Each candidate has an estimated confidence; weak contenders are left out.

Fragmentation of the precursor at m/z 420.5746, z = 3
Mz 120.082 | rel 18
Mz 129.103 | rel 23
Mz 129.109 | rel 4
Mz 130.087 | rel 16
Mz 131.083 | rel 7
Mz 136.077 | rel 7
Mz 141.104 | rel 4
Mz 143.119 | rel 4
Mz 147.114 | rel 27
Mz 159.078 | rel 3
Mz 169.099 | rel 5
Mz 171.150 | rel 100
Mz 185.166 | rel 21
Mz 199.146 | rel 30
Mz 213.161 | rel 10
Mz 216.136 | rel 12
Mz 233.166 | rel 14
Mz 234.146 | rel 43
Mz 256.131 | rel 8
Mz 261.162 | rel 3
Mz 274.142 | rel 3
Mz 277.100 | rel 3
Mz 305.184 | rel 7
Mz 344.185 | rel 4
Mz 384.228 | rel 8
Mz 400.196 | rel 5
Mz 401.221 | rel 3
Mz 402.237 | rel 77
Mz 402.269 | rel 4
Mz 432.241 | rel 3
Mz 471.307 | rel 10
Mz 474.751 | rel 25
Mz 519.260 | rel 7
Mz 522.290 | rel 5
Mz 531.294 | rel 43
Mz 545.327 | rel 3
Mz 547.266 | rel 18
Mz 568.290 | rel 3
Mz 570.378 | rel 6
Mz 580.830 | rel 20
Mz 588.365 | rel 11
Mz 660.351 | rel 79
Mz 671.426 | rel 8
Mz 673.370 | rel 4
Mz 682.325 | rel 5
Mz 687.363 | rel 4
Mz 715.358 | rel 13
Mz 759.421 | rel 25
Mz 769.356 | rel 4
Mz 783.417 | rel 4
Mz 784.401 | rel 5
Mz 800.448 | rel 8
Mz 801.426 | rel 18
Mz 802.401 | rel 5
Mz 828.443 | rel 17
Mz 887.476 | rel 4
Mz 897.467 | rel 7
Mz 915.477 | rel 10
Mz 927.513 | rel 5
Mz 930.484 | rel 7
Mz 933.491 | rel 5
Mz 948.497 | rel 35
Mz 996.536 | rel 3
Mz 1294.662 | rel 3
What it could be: {"VVIFQRDPASK": 0.99}
Error: -1.1 ppm
Protein match: Serine/threonine-protein phosphatase 2A 55 kDa regulatory subunit B (LOC113495361, A0A7E5VND8)
Position in protein: 93-103
Residues the ladder does not order: R6-D7
Assignments:
  120.08 immonium F
  129.10 y1-H2O
  130.09 y1-NH3
  131.08 internal-AS-CO
  141.10 internal-PA-CO
  147.11 y1
  159.08 internal-AS
  169.10 internal-PA
  171.15 a2
  185.17 internal-VI-CO
  199.15 b2
  213.16 internal-VI
  216.14 y2-H2O
  233.17 internal-IF-CO
  234.15 y2
  256.13 internal-PAS
  261.16 internal-IF
  305.18 y3
  384.23 y4-H2O
  400.20 internal-QRD
  401.22 y7^2+
  402.24 y4
  432.24 internal-FQR
  474.75 y8^2+
  522.29 y9-H2O^2+
  531.29 y9^2+
  545.33 internal-IFQR
  547.27 internal-FQRD
  580.83 y10^2+
  673.37 y6
  783.42 y7-H2O
  784.40 y7-NH3
  801.43 y7
  930.48 y8-H2O
  948.50 y8

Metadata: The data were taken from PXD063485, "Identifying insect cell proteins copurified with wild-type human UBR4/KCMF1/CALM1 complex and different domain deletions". The sample comes from Trichoplusia ni. The sample: strain: High Five cells; material: purified recombinant human UBR4/KCMF1/CALM1 complex with copurified insect proteins; extract: HisTrap affinity and size-exclusion purification. Digestion enzyme: trypsin. Instrument: Orbitrap Exploris 480 (fragmentation by HCD).